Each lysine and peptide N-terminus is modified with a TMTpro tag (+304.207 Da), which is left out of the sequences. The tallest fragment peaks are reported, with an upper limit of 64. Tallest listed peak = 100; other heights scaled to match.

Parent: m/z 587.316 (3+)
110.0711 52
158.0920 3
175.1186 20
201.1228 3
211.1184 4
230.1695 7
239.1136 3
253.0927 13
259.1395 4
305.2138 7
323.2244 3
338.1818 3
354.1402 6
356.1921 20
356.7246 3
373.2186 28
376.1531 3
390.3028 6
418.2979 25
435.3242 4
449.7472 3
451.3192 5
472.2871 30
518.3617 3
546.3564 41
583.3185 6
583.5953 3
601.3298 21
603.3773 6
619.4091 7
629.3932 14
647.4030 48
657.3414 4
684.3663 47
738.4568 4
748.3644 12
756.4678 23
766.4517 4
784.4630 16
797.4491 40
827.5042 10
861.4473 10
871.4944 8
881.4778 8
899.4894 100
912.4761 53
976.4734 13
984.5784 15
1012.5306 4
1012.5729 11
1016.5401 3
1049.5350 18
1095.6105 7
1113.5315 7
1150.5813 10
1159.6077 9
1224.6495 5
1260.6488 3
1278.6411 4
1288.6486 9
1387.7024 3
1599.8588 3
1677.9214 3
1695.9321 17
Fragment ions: 110.0711 is immonium H, 158.0920 is y1-NH3, 175.1186 is y1, 211.1184 is internal TH-CO, 239.1136 is internal TH, 253.0927 is internal HD, 259.1395 is y2-NH3, 305.2138 is intact tag, 354.1402 is internal THD, 356.1921 is y3-NH3, 373.2186 is y3, 376.1531 is internal DIM[Oxidation], 390.3028 is a1, 418.2979 is b1, 472.2871 is y4, 518.3617 is a2, 546.3564 is b2, 583.3185 is y5-H2O, 601.3298 is y5, 619.4091 is a3, 629.3932 is b3-H2O, 647.4030 is b3, 684.3663 is y6-CH4SO, 748.3644 is y6, 756.4678 is a4, 766.4517 is b4-H2O, 784.4630 is b4, 797.4491 is y7-CH4SO, 861.4473 is y7, 871.4944 is a5, 881.4778 is b5-H2O, 899.4894 is b5, 912.4761 is y8-CH4SO, 976.4734 is y8, 984.5784 is a6, 1012.5729 is b6, 1049.5350 is y9-CH4SO, 1095.6105 is b7-CH4SO, 1113.5315 is y9, 1150.5813 is y10-CH4SO, 1159.6077 is b7, 1224.6495 is b8-CH4SO, 1260.6488 is a8, 1278.6411 is y11-CH4SO, 1288.6486 is b8
Rank 1: LQTHDIM[Oxidation]EVPTR
Reliability: high
PTMs: oxidation on M7
Monoisotopic mass: 1758.9259 Da
Explained intensity: 90%
Cleavages seen: 10 of 11
Organism: Mus musculus
Precursor neutral mass: 1758.926 Da
Stretches of unproven order: P10-T11

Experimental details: Species sampled: Mus musculus. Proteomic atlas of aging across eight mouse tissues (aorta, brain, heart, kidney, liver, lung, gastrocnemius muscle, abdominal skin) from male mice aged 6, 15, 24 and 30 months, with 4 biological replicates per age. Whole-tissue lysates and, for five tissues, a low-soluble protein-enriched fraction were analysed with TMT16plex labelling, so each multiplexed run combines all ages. Experimental condition: strain: C57BL/6J; genotype: wild type; mixed in run: ages 6, 15, 24 and 30 months. The digest was prepared with trypsin. Spectra from Orbitrap Fusion Lumos.